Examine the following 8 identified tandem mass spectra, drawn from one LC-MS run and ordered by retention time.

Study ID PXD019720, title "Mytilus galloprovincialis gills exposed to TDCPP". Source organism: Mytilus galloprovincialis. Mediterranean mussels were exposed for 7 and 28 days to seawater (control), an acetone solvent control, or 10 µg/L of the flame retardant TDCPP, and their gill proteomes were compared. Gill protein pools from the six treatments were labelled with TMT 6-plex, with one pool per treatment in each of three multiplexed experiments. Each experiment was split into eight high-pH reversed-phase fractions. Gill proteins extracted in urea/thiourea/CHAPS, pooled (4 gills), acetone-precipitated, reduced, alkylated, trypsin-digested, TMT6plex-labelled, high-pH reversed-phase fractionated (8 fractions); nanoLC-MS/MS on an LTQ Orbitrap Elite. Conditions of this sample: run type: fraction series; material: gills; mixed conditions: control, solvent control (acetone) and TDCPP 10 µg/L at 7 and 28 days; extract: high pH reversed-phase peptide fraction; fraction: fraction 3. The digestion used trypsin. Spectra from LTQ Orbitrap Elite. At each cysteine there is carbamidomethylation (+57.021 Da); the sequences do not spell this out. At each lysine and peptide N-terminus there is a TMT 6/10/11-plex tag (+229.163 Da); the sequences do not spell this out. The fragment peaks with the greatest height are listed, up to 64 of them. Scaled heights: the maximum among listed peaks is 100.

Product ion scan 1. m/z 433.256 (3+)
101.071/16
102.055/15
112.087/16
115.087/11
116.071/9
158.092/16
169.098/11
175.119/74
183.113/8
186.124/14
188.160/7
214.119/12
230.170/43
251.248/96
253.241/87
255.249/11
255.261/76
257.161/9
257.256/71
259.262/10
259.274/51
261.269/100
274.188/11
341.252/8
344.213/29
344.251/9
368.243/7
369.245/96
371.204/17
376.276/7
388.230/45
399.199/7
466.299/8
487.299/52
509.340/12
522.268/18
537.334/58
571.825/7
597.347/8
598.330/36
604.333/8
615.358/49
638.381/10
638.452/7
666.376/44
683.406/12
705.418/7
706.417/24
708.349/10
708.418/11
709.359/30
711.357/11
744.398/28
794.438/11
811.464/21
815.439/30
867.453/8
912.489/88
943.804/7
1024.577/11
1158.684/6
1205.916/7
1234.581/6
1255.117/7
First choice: RPAEQVNVR 99%
Peak annotations: {"101.071": "immonium Q", "102.055": "immonium E", "112.087": "immonium R-NH3", "158.092": "y1-NH3", "175.119": "y1", "230.170": "cleaved tag", "257.161": "y2-NH3", "274.188": "y2", "371.204": "y3-NH3", "388.230": "y3", "466.299": "b2-NH3", "487.299": "y4", "537.334": "b3-NH3", "598.330": "y5-NH3", "615.358": "y5", "666.376": "b4-NH3", "683.406": "b4", "744.398": "y6", "794.438": "b5-NH3", "811.464": "b5", "815.439": "y7", "912.489": "y8", "1024.577": "b7"}

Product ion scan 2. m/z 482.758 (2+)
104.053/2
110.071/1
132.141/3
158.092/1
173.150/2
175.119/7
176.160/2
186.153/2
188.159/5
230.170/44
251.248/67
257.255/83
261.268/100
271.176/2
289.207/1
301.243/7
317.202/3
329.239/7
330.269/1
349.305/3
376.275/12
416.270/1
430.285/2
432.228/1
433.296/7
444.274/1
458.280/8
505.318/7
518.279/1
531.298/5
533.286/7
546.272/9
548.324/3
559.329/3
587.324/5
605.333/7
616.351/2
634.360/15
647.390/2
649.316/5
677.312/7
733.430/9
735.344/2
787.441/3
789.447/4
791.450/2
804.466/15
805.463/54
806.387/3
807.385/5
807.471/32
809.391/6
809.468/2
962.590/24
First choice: SDGGMIR 90%
Peak annotations: {"104.053": "immonium M", "158.092": "y1-NH3", "175.119": "y1", "230.170": "cleaved tag", "271.176": "y2-NH3", "289.207": "a1", "317.202": "b1", "432.228": "b2", "518.279": "a4", "533.286": "y5", "546.272": "b4", "649.316": "a5", "677.312": "b5"}

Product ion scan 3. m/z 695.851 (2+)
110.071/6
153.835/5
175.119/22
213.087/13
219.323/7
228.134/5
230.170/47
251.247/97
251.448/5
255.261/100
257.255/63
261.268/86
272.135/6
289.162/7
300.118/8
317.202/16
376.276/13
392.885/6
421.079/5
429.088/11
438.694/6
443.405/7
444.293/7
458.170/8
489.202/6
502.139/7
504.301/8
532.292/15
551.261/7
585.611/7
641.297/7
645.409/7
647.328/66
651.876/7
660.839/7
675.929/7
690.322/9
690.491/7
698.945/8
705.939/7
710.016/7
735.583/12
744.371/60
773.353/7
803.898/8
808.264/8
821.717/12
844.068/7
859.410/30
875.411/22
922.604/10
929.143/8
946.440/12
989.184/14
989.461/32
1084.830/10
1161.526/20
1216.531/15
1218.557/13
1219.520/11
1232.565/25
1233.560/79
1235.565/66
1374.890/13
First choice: SQSPDMNLNR 99%
Peak annotations: {"175.119": "y1", "230.170": "cleaved tag", "272.135": "y2-NH3", "289.162": "y2", "300.118": "internal SPD", "317.202": "b1", "458.170": "internal PDMN", "504.301": "a3", "532.292": "b3", "647.328": "y5", "744.371": "b5", "859.410": "y7", "875.411": "b6", "946.440": "y8", "989.461": "b7"}

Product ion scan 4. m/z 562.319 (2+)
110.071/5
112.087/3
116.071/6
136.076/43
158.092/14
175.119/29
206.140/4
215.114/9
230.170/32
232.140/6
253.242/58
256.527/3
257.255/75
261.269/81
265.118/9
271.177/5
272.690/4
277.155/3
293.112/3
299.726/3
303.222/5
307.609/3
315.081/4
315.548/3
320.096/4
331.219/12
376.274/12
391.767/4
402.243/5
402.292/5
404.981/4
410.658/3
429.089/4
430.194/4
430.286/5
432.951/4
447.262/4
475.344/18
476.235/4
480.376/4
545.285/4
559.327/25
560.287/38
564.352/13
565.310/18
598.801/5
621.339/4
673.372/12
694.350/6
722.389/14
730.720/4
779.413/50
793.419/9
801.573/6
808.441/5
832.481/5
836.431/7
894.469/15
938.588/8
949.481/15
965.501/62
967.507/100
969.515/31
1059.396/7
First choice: TVEYGIGR 99%
Peak annotations: {"112.087": "immonium R-NH3", "136.076": "immonium Y", "158.092": "y1-NH3", "175.119": "y1", "215.114": "y2-NH3", "230.170": "cleaved tag", "232.140": "y2", "303.222": "a1", "331.219": "b1", "402.243": "y4", "402.292": "a2", "430.286": "b2", "559.327": "b3", "565.310": "y5", "694.350": "y6", "722.389": "b4", "779.413": "b5", "793.419": "y7"}

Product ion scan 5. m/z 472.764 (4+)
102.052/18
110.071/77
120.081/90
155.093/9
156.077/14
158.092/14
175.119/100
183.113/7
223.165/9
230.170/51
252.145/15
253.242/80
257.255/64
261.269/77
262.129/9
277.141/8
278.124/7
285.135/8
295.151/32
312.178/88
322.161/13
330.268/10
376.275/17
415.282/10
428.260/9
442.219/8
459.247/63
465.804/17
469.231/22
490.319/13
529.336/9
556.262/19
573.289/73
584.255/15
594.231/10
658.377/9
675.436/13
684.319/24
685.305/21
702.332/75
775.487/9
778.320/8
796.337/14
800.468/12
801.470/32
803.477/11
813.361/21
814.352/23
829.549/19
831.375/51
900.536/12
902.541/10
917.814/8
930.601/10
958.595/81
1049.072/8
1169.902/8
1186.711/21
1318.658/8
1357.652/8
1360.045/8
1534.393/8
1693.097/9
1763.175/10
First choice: KLEEVEENFHR 99%
Peak annotations: {"110.071": "immonium H", "120.081": "immonium F", "158.092": "y1-NH3", "175.119": "y1", "230.170": "cleaved tag", "285.135": "internal FH", "295.151": "y2-NH3", "312.178": "y2", "415.282": "b3(2+)", "442.219": "y3-NH3", "459.247": "y3", "529.336": "b5(2+)", "556.262": "y4-NH3", "573.289": "y4", "658.377": "b7(2+)", "684.319": "y5-H2O", "685.305": "y5-NH3", "702.332": "y5", "813.361": "y6-H2O", "814.352": "y6-NH3", "829.549": "b3", "831.375": "y6", "930.601": "a4", "958.595": "b4", "1186.711": "b6"}

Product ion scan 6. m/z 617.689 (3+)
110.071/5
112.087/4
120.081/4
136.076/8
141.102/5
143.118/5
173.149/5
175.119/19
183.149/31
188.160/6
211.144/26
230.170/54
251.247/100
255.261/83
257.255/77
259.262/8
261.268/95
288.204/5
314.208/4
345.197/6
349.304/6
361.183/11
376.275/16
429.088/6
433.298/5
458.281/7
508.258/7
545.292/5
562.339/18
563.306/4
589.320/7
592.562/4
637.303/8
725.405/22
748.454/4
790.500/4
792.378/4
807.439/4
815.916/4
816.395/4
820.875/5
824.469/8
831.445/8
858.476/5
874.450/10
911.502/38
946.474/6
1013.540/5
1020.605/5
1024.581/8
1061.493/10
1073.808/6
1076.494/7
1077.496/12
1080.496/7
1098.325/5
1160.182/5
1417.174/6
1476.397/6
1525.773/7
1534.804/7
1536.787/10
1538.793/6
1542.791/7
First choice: DLMLEDDKGK 90%
Peak annotations: {"230.170": "cleaved tag", "345.197": "b1", "376.275": "y1", "433.298": "y2", "458.281": "b2", "589.320": "b3", "831.445": "b5", "946.474": "b6", "1020.605": "y5", "1061.493": "b7"}

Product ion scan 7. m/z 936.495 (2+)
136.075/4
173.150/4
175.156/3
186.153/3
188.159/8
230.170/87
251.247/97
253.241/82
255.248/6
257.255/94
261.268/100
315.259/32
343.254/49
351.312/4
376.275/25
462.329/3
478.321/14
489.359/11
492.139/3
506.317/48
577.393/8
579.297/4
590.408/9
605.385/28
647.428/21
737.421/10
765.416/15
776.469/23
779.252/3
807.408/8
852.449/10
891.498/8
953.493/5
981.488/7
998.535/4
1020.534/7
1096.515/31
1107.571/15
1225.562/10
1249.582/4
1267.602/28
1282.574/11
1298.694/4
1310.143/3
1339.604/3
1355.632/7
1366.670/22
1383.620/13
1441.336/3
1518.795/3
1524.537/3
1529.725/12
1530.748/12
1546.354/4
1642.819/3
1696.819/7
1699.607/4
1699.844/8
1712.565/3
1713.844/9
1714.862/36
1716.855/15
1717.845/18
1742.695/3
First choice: LYVCSEDEGTLK 99%
Peak annotations: {"136.075": "immonium Y", "230.170": "cleaved tag", "315.259": "a1", "343.254": "b1", "376.275": "y1", "478.321": "a2", "489.359": "y2", "492.139": "internal CSED", "506.317": "b2", "577.393": "a3", "590.408": "y3", "605.385": "b3", "647.428": "y4", "737.421": "a4", "765.416": "b4", "776.469": "y5", "852.449": "b5", "891.498": "y6", "953.493": "a6", "981.488": "b6", "1020.534": "y7", "1096.515": "b7", "1107.571": "y8", "1225.562": "b8", "1249.582": "y9-H2O", "1267.602": "y9", "1282.574": "b9", "1355.632": "a10", "1366.670": "y10", "1383.620": "b10", "1529.725": "y11"}

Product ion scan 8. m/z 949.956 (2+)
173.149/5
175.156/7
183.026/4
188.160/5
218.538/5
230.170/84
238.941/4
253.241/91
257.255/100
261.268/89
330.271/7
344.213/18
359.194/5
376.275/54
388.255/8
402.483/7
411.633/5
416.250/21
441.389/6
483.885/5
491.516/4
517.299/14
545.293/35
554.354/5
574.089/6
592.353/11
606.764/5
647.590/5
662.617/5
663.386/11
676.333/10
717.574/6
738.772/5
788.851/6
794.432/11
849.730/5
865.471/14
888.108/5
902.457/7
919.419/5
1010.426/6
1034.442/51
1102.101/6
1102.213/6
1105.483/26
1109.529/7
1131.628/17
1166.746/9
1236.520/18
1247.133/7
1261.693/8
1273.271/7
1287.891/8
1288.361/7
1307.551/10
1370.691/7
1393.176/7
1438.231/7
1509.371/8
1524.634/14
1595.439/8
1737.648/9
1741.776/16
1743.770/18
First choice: WEMNEDAMATDK 99%
Peak annotations: {"230.170": "cleaved tag", "376.275": "y1", "388.255": "a1", "416.250": "b1", "517.299": "a2", "545.293": "b2", "592.353": "y3", "663.386": "y4", "676.333": "b3", "794.432": "y5", "865.471": "y6", "919.419": "b5", "1034.442": "b6", "1105.483": "b7", "1109.529": "y8", "1236.520": "b8", "1307.551": "b9"}